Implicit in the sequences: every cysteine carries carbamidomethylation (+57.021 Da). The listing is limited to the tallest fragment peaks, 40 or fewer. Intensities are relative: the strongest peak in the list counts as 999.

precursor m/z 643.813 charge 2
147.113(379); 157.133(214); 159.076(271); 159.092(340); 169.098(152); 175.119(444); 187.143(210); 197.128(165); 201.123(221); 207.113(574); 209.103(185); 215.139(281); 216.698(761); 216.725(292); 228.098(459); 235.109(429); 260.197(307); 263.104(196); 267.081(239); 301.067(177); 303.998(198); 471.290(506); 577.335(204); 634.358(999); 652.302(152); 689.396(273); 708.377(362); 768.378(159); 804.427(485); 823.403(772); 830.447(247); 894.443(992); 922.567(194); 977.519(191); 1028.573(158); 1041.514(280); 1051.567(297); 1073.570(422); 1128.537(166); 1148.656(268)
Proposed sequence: ASSFADMM(+15.99)GILK
ID confidence: 95%
Mods: oxidation on M8 | Chemical formula: C55H91N13O18S2 | Calculated monoisotopic mass: 1285.6046 Da | Bond coverage: 8 of 11 | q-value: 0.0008 | Observed mass: 1285.611 Da | Order not fixed by the main ion series: A1-S2, M8-I10
Matched peaks: y1+ (147.113), b2+ (159.076), b3-H2O+ (228.098), y2+ (260.197), y5+ (577.335), y6+ (708.377), y7+ (823.403), y8-CH4SO+ (830.447), y8+ (894.443), y9+ (1041.514), y10+ (1128.537)

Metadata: Species of origin: Bos taurus. Sample details: material: testes parenchyma. The sample was digested using trypsin. The measurements used Q Exactive as the mass spectrometer and HCD for fragmentation.